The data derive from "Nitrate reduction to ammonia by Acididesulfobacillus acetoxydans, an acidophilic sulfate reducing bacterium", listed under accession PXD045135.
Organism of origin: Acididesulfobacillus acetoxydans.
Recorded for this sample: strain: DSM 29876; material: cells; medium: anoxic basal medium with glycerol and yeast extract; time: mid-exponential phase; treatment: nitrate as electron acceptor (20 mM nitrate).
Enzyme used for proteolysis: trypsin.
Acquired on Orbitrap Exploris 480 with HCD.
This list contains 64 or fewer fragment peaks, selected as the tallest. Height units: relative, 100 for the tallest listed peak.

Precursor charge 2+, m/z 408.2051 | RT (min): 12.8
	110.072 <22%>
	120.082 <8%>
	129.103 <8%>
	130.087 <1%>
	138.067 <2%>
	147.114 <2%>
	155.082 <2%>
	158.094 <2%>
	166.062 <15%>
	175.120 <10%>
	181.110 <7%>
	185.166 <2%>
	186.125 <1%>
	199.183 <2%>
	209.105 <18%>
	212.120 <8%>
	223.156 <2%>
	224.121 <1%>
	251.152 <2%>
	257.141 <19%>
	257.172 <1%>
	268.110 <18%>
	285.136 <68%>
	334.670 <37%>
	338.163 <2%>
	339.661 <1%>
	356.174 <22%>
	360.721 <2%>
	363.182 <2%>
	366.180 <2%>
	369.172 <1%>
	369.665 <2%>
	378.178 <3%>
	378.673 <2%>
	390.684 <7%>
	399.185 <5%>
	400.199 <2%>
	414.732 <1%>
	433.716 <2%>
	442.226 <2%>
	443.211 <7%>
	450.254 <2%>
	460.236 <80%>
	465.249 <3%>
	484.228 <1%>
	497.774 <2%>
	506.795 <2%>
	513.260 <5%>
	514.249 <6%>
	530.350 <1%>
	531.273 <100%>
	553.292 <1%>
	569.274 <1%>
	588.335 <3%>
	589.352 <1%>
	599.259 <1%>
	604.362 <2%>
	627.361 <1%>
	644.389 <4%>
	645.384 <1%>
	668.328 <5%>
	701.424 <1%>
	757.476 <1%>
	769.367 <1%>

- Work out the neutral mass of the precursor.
  814.396 Da, where the mass equals 2 times (m/z − 1.00728).

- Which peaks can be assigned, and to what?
  175.120: y1+, 363.182: y3+, 460.236: y4+, 531.273: y5+, 668.328: y6+, 334.670: y6++, 285.136: b2+, 356.174: b3+, 158.094: y1-NH3+, 442.226: y4-H2O+, 443.211: y4-NH3+, 514.249: y5-NH3+, 338.163: b3-H2O+, 257.141: a2+, 155.082: int(PG), 181.110: int(HA-CO), 209.105: int(HA), 110.072: imm H, 120.082: imm F

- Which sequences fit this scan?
  FHAPGMR (prob. 99%)

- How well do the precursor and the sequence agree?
  The calculated value is m/z 408.2027, and the resulting error is +5.9 ppm.

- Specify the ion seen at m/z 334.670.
  m/z 334.670 represents y6++, namely the last 6 residues (HAPGMR), charge 2+.